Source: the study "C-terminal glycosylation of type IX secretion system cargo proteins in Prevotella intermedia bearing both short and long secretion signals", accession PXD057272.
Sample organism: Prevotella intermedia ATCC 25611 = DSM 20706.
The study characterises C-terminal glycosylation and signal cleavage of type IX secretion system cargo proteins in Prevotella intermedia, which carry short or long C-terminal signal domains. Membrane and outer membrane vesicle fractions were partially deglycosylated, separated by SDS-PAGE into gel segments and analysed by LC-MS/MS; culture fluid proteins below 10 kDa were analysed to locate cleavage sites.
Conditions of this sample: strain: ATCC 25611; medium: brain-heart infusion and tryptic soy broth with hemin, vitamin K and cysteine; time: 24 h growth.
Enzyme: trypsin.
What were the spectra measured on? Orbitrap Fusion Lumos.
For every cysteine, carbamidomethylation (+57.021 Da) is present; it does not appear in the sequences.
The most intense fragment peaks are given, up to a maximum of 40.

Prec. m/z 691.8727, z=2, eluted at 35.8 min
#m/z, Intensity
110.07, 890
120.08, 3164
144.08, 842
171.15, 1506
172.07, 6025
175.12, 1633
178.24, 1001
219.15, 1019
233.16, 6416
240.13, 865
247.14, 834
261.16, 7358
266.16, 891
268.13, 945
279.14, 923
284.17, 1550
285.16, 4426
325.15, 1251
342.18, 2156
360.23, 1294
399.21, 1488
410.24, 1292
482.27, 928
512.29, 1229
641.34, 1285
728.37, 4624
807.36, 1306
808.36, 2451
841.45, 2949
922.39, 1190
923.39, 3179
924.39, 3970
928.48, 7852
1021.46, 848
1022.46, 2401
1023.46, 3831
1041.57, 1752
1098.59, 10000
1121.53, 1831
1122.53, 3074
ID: NGIGLSLSEISHR [0.99]
Modified residues: none
Monoisotopic mass: 1381.7314 Da
Error: -0.4 ppm
Explained intensity: 48%
From protein: Phosphoserine aminotransferase (serC, A0A2D3L5L3)
Location: 29-41
Organism: Prevotella intermedia
Cleavage: one end was not made by the enzyme
Order not shown by the fragments: N1-G2, S11-H12
Peak labels: {"110.07": "immonium H", "144.08": "a2", "172.07": "b2", "175.12": "y1", "268.13": "b3-NH3", "285.16": "b3", "325.15": "b4-NH3", "342.18": "b4", "399.21": "y3", "512.29": "y4", "641.34": "y5", "728.37": "y6", "841.45": "y7", "928.48": "y8", "1041.57": "y9", "1098.59": "y10"}